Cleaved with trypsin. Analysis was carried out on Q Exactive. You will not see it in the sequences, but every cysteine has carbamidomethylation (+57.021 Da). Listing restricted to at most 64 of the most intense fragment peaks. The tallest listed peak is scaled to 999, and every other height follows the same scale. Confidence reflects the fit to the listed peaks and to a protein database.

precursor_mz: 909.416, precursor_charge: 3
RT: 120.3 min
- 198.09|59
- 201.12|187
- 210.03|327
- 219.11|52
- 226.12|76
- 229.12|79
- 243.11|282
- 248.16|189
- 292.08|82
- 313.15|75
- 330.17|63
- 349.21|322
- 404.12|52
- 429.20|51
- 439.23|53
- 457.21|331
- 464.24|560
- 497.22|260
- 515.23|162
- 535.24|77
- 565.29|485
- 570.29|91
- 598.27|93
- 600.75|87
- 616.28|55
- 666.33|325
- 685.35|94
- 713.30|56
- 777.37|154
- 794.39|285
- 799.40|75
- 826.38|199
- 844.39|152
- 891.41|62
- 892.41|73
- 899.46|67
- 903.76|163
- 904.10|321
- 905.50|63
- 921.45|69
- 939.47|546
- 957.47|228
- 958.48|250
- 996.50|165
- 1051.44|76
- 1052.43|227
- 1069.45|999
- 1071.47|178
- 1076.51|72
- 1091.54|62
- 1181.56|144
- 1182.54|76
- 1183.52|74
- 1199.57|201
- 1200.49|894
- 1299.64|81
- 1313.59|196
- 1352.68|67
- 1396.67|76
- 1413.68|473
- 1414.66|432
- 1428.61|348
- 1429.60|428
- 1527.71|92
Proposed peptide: GTGPAMTDLLGGQVDIMCDQTTN(+0.98)TTK (99%)
Modified residues: deamidation on N23 | Share of listed intensity explained: 76% | Bonds covered: 16 of 25 | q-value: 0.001 | Neutral mass: 2725.226 Da | Residues whose order the peaks leave open: G1-P4, A5-M6, D8-L9, G11-Q13, C18-D19, T25-K26
Assigned peaks: [(198.09, "b3-18"), (201.12, "internal DL-28"), (226.12, "internal GPA"), (229.12, "internal DL"), (243.11, "internal GGQ"), (248.16, "y2"), (292.08, "internal MC"), (313.15, "b4"), (330.17, "internal TDL"), (349.21, "y3"), (404.12, "internal CDQ"), (464.24, "y4"), (497.22, "b6-18"), (515.23, "b6"), (565.29, "y5"), (598.27, "b7-18"), (600.75, "y10^2"), (616.28, "b7"), (666.33, "y6"), (713.30, "b8-18"), (777.37, "y7-17"), (794.39, "y7"), (826.38, "b9-18"), (844.39, "b9"), (891.41, "y8-18"), (939.47, "b10-18"), (957.47, "b10"), (958.48, "b10 isotope"), (996.50, "b11-18"), (1051.44, "y9-18"), (1052.43, "y9-17"), (1069.45, "y9"), (1181.56, "b13-18"), (1182.54, "b13-17"), (1199.57, "b13"), (1200.49, "y10"), (1313.59, "y11"), (1413.68, "b15"), (1428.61, "y12"), (1429.60, "y12 isotope")]